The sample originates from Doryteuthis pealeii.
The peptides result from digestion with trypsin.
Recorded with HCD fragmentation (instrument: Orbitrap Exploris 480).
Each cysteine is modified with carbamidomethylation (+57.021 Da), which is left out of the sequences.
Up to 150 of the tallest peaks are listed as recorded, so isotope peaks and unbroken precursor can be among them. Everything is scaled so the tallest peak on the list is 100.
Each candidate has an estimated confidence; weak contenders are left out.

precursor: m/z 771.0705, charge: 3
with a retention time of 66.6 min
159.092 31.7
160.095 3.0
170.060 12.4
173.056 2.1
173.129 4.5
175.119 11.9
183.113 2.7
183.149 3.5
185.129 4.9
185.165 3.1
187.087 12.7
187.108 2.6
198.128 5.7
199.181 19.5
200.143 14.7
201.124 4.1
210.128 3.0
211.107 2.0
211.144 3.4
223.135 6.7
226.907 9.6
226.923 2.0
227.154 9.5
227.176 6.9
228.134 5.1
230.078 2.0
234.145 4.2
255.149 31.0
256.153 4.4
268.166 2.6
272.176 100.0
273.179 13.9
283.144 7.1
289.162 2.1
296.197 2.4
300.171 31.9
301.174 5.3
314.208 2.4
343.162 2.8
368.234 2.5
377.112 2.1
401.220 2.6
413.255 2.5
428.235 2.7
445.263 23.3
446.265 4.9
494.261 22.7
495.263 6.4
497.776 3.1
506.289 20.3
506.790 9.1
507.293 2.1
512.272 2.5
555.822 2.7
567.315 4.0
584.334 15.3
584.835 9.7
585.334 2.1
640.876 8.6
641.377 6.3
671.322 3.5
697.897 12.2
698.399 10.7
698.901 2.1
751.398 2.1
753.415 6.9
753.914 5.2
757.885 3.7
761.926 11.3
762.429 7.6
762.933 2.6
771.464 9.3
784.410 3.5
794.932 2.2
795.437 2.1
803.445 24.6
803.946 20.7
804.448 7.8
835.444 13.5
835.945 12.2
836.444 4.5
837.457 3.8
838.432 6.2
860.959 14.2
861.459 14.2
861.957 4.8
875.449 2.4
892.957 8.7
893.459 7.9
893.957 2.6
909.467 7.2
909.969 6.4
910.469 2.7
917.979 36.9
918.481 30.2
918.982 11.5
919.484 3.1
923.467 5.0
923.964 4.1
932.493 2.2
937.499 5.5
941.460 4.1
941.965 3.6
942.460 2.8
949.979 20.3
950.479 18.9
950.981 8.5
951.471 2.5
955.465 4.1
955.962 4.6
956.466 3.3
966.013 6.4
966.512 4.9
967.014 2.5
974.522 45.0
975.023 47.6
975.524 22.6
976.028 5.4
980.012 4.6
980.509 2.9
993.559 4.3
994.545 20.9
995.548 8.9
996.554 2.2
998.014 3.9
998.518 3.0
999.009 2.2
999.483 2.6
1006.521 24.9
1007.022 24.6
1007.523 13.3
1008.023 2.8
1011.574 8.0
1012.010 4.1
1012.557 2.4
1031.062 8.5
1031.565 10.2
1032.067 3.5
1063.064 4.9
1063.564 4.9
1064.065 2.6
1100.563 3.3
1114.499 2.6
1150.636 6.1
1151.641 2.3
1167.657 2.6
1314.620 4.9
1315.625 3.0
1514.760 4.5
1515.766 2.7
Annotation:
175.119	y1
445.263	y4
223.135	y4^2+
401.220	y7^2+
1011.574	y9
506.289	y9^2+
555.822	y10^2+
1167.657	y11
584.334	y11^2+
640.876	y12^2+
697.897	y13^2+
761.926	y14^2+
835.444	y15^2+
892.957	y16^2+
949.979	y17^2+
1006.521	y18^2+
1063.064	y19^2+
300.171	b2
413.255	b3
428.235	y4-17
671.322	y6-17
784.410	y7-17
993.559	y9-18
994.545	y9-17
497.776	y9-17^2+
1150.636	y11-17
753.415	y14-17^2+
803.445	y15-64^2+
860.959	y16-64^2+
917.979	y17-64^2+
941.460	y17-17^2+
974.522	y18-64^2+
998.014	y18-17^2+
1031.062	y19-64^2+
272.176	a2
173.056	internal DG
183.149	internal PI-28
199.181	internal II-28
211.144	internal PI
227.176	internal II
228.134	internal IN
230.078	internal ND
343.162	internal IND
377.112	internal NDM[+15.9949]
567.315	internal PIIQD
159.092	W immonium
160.095	W immonium M+1
273.179	a2 M+1
301.174	b2 M+1
446.265	y4 M+1
506.790	y9^2+ M+1
507.293	y9^2+ M+2
584.835	y11^2+ M+1
585.334	y11^2+ M+2
641.377	y12^2+ M+1
698.399	y13^2+ M+1
698.901	y13^2+ M+2
753.914	y14-17^2+ M+1
762.429	y14^2+ M+1
762.933	y14^2+ M+2
803.946	y15-64^2+ M+1
804.448	y15-64^2+ M+2
835.945	y15^2+ M+1
836.444	y15^2+ M+2
861.459	y16-64^2+ M+1
861.957	y16-64^2+ M+2
893.459	y16^2+ M+1
893.957	y16^2+ M+2
918.481	y17-64^2+ M+1
918.982	y17-64^2+ M+2
919.484	y17-64^2+ M+3
941.965	y17-17^2+ M+1
942.460	y17-17^2+ M+2
950.479	y17^2+ M+1
950.981	y17^2+ M+2
975.023	y18-64^2+ M+1
975.524	y18-64^2+ M+2
976.028	y18-64^2+ M+3
995.548	y9-17 M+1
996.554	y9-17 M+2
998.518	y18-17^2+ M+1
1007.022	y18^2+ M+1
1007.523	y18^2+ M+2
1008.023	y18^2+ M+3
1031.565	y19-64^2+ M+1
1032.067	y19-64^2+ M+2
1063.564	y19^2+ M+1
1064.065	y19^2+ M+2
1151.641	y11-17 M+1
Candidates:
- WIINDM[+15.9949]QNLGVPIIQDGGRR	99%
Molecular formula: C100H163N31O30S
Calculated mass: 2310.1903 Da
Precursor error: -0.3 ppm
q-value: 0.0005
Measured neutral mass: 2310.190 Da
Order taken from the database: P12-I13, I14-D16, G17-R19